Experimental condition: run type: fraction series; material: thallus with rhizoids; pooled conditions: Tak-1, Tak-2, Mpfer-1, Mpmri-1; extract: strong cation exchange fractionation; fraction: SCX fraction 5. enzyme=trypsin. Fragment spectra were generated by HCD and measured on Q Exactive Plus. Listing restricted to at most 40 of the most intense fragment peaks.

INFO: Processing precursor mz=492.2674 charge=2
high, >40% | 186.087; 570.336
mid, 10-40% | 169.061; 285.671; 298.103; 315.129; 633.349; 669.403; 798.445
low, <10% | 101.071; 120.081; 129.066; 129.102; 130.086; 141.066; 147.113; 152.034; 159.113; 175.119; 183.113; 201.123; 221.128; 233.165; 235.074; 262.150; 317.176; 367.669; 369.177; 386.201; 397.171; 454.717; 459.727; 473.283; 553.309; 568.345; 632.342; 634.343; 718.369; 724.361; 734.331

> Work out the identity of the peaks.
{"y6": 570.336, "b2": 186.087, "b3": 315.129, "y8": 798.445, "b2-NH3": 169.061, "y7": 669.403, "y6++": 285.671, "b3-NH3": 298.103, "internal GA": 129.066, "y1": 175.119, "y5": 473.283, "y6-NH3": 553.309, "b4-NH3": 397.171, "Q immonium": 101.071}

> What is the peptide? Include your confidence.
GQEVPGAGLR - 99%

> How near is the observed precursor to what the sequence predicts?
m/z calculated: 492.2671. Resulting error: +0.7 ppm.

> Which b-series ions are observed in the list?
b2 and b3.